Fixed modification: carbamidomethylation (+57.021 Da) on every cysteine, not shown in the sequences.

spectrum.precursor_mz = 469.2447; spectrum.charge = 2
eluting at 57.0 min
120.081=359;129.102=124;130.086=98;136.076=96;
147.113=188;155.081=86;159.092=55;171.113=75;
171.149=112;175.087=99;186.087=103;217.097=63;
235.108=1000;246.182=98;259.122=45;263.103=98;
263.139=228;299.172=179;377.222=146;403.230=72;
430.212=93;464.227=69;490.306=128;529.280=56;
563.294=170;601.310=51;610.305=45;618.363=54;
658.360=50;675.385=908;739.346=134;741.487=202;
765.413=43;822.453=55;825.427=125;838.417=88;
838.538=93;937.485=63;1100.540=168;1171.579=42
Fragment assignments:
| m/z | ion |
|---|---|
| 120.081 | Imm-F |
| 129.102 | y1-H2O+ |
| 130.086 | y1-NH3+ |
| 147.113 | y1+ |
| 186.087 | internal GQ |
| 235.108 | a2+ |
| 246.182 | y2+ |
| 263.103 | b2+ |
| 299.172 | internal GQI |
| 377.222 | y3+ |
| 430.212 | internal GQIM |
| 490.306 | y4+ |
| 618.363 | y5+ |
| 658.360 | y6-NH3+ |
| 675.385 | y6+ |
| 822.453 | y7+ |
| 937.485 | p+ |
Top candidate: DFGQIMVK
Assignment confidence: 99%
Formula: C42H68N10O12S; Monoisotopic mass: 936.4739 Da; Matched intensity: 63%; Backbone bonds with an ion: 7 of 7

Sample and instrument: Peptides were generated by digestion with trypsin. Mass spectrometer used: Orbitrap Exploris 480.